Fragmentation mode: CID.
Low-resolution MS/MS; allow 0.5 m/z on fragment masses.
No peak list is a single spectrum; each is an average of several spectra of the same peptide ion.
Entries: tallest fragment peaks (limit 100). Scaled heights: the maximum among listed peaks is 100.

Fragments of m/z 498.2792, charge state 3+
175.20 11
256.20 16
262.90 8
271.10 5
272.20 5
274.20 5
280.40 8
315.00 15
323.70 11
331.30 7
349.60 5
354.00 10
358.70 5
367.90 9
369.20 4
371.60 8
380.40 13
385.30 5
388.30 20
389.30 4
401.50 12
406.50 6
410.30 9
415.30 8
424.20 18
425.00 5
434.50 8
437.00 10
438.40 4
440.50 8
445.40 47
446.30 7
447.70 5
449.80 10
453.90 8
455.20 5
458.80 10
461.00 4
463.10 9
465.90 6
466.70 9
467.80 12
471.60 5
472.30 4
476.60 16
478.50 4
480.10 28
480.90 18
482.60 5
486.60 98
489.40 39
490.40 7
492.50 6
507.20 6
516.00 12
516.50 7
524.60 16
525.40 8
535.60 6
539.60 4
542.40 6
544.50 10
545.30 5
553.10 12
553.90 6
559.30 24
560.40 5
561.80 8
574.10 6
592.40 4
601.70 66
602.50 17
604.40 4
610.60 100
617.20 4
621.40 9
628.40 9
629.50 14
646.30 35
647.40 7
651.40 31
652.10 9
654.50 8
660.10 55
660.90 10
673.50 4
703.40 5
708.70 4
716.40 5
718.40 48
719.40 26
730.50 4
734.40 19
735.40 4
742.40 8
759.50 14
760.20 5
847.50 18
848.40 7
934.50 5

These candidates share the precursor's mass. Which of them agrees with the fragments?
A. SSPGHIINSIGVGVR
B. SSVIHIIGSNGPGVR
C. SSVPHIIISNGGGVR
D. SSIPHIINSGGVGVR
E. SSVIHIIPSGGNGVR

C (SSVPHIIISNGGGVR). A count of matched b and y ions gives 10 for A, 10 for B, 26 for C, 10 for D and 18 for E.

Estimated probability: 99%
Assignments:
175.20,y1
256.20,y2-H2O or b3-H2O
323.70,y7²⁺
331.30,y3
367.90,b7²⁺
380.40,y8²⁺
388.30,y4
389.30,y4+i
415.30,b8-H2O²⁺
424.20,b8²⁺
437.00,y9²⁺
445.40,y5
446.30,y5+i
458.80,b9-H2O²⁺
467.80,b9²⁺
516.00,b10-H2O²⁺
544.50,b11-H2O²⁺
559.30,y6
560.40,y6+i
561.80,y11²⁺
610.60,y12²⁺ or b13²⁺
621.40,b6
646.30,y7
647.40,y7+i
660.10,y13²⁺ or b14²⁺
703.40,y14²⁺
716.40,b7-H2O
734.40,b7
735.40,b7+i
742.40,y8-NH3
759.50,y8
847.50,b8
848.40,b8+i
934.50,b9